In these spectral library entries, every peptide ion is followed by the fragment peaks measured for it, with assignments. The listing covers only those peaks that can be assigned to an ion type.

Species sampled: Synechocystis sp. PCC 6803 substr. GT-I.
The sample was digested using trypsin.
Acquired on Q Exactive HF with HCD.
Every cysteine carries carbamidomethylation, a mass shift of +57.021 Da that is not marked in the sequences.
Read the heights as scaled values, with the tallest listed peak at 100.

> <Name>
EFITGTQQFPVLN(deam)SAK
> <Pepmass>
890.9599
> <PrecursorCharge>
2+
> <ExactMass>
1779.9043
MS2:
(129.102 5) "y1-H2O"
(130.086 6) "y1-NH3"
(147.113 9) "y1"
(197.129 5) "internal PV"
(215.139 10) "internal IT"
(218.150 12) "y2"
(249.123 35) "a2"
(259.108 13) "b2-H2O"
(277.119 60) "b2"
(305.182 22) "y3"
(372.192 8) "b3-H2O"
(390.203 11) "b3"
(420.209 52) "y4"
(425.239 8) "internal PVLN(deam)"
(473.239 18) "b4-H2O"
(491.250 6) "b4"
(515.282 3) "y5-H2O"
(533.293 29) "y5"
(631.310 6) "b6-H2O"
(711.403 6) "y7-H2O"
(729.414 100) "y7"
(759.368 3) "b7-H2O"
(876.483 39) "y8"
(887.426 7) "b8-H2O"
(905.438 6) "b8"
(987.516 16) "y9-NH3"
(1004.542 14) "y9"
(1052.499 5) "b9"
(1115.575 14) "y10-NH3"
(1132.601 9) "y10"
(1233.650 12) "y11"
(1272.652 7) "y12-H2O"
(1290.670 32) "y12"
(1373.703 7) "y13-H2O"
(1391.718 33) "y13"
Certainty: 99%